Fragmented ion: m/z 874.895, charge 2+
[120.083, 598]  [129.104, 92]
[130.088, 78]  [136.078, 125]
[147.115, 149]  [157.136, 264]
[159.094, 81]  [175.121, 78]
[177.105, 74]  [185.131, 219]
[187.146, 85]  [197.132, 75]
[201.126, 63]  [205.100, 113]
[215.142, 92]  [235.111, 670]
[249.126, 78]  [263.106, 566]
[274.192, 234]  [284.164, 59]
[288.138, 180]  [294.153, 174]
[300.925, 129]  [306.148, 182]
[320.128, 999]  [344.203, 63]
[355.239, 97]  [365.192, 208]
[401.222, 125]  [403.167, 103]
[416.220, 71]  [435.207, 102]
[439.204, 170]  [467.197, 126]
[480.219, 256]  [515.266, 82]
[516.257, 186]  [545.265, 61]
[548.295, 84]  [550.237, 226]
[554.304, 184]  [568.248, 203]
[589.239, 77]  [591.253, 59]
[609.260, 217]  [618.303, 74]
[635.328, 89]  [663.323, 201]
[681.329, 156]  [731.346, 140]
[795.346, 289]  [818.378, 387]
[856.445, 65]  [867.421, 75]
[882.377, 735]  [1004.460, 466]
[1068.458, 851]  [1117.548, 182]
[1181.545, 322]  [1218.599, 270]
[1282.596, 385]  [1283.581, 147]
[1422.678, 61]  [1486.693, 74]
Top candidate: DFGFTLWSWEDAM(+15.99)K
Match probability: 99%
Monoisotopic mass: 1747.7552 Da
Matched intensity: 82%
Cleavages seen: 12 of 13
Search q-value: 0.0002
Observed mass: 1747.775 Da
Residues the ladder does not order: D1-F2
Marked peaks:
| m/z | ion |
|---|---|
| 147.115 | y1 |
| 294.153 | y2 |
| 365.192 | y3 |
| 480.219 | y4 |
| 609.260 | y5 |
| 795.346 | y6 |
| 882.377 | y7 |
| 1068.458 | y8 |
| 1181.545 | y9 |
| 1282.596 | y10 |
| 1486.693 | y12 |
| 263.106 | b2 |
| 320.128 | b3 |
| 467.197 | b4 |
| 568.248 | b5 |
| 681.329 | b6 |
| 867.421 | b7 |
| 129.104 | y1-H2O |
| 130.088 | y1-NH3 |
| 416.220 | y4-CH4SO |
| 545.265 | y5-CH4SO |
| 591.253 | y5-H2O |
| 731.346 | y6-CH4SO |
| 818.378 | y7-CH4SO |
| 1004.460 | y8-CH4SO |
| 1117.548 | y9-CH4SO |
| 1218.599 | y10-CH4SO |
| 1422.678 | y12-CH4SO |
| 550.237 | b5-H2O |
| 663.323 | b6-H2O |
| 235.111 | a2 |
| 439.204 | a4 |
| 177.105 | int(FG-CO) |
| 187.146 | int(TL-CO) |
| 197.132 | int(TL-H2O) |
| 205.100 | int(FG) |
| 215.142 | int(TL) |
| 249.126 | int(FT) |
| 288.138 | int(GFT-H2O) |
| 306.148 | int(GFT) |
| 401.222 | int(TLW) |
| 403.167 | int(SWE) |
| 548.295 | int(FTLW) |
| 120.083 | immonium F |
| 159.094 | immonium W |

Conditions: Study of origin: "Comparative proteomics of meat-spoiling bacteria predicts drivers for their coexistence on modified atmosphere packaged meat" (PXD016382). Conditions of this sample: material: bacterial cells; medium: meat simulation medium; time: exponential growth phase. The proteins underwent trypsin digestion. Instrument: Q Exactive HF-X, HCD.